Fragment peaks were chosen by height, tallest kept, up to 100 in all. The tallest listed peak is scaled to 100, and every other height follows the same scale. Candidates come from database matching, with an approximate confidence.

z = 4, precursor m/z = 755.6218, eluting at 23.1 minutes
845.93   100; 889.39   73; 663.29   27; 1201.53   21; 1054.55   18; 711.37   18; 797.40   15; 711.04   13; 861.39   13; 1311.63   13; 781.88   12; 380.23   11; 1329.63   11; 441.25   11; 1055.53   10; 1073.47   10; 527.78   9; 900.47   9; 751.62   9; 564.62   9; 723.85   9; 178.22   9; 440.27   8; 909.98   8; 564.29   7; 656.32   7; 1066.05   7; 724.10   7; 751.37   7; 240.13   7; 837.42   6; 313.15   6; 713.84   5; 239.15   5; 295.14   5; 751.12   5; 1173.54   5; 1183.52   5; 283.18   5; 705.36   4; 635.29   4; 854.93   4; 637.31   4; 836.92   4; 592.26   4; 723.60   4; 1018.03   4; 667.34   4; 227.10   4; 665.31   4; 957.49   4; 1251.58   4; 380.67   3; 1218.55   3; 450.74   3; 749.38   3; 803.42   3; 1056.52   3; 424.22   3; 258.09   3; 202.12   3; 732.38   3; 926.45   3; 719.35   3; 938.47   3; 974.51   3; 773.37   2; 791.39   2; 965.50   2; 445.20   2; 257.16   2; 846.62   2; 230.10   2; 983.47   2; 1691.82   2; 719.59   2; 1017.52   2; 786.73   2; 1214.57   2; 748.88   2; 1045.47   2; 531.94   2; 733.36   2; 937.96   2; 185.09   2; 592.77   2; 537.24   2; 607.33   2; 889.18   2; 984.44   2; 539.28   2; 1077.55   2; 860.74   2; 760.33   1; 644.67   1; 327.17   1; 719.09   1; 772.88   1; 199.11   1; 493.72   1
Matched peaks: 440.27: y3 +HRK, 732.38: y5 +YE, 803.42: y6 +A, 900.47: y7 +P, 450.74: y7^2, 957.49: y8 +G, 1054.55: y9 +P, 527.78: y9^2, 1214.57: y10 +C[Carbamidomethyl], 1311.63: y11 +P, 656.32: y11^2, 748.88: y13^2 +GK, 797.40: y14^2 +P, 531.94: y14^3, 845.93: y15^2 +P, 564.29: y15^3, 909.98: y16^2 +K, 1017.52: y18^2 +SQ, 1066.05: y19^2 +P, 711.04: y19^3, 592.26: b5, 663.29: b6 +A, 380.67: b7^2 +P, 889.39: b8 +E, 445.20: b8^2, 493.72: b9^2 +P, 1073.47: b10 +S, 537.24: b10^2, 1201.53: b11 +Q, 1329.63: b12 +K, 713.84: b13^2 +P, 854.93: b16^2 +PGK, 983.47: b18^2 +PC[Carbamidomethyl], 860.74: b24^3, 836.92: y15-H2O^2, 837.42: y15-NH3^2, 965.50: y17-NH3^2, 1183.52: b11-H2O, 1691.82: b16-NH3, 635.29: a6, 861.39: a8, 1045.47: a10, 1173.54: a11, 751.12: precursor-H2O^4, 751.37: precursor-NH3^4, 185.09: internal PS, 199.11: internal PE-CO, 227.10: internal PE, 230.10: internal PC[Carbamidomethyl]-CO, 257.16: internal QK, 258.09: internal PC[Carbamidomethyl], 283.18: internal PGK, 295.14: internal PSQ-H2O, 313.15: internal PSQ, 380.23: internal KPPG, 441.25: internal PSQK, 637.31: internal PPGKPC[Carbamidomethyl], 667.34: internal PEPSQK, 564.62: y15^3 iso1, 711.37: y19^3 iso1, 749.38: y13^2 iso1, 751.62: precursor-NH3^4 iso1, 1018.03: y18^2 iso1
ID: SRTC[Carbamidomethyl]SAPEPSQKPPGKPC[Carbamidomethyl]PGPAYEHRK (0.99)
PTMs: carbamidomethylation on C4 and carbamidomethylation on C18
Calculated mass: 3018.4552 Da
Mass error: +0.9 ppm
Matched intensity: 81%
Source protein: Properdin (CFP, F7CGG5)
Residues: 221-247
Neutral mass: 3018.458 Da
Order taken from the database: S1-S5, G15-K16, Y23-E24, H25-K27

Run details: The sample derives from Macaca mulatta. Sample conditions: material: depleted plasma; health: cortical injury of primary motor cortex; time: 14 days after injury (before second infusion). Digestion protease: trypsin. The mass spectrometer used was Orbitrap Fusion Lumos, with HCD as the fragmentation method.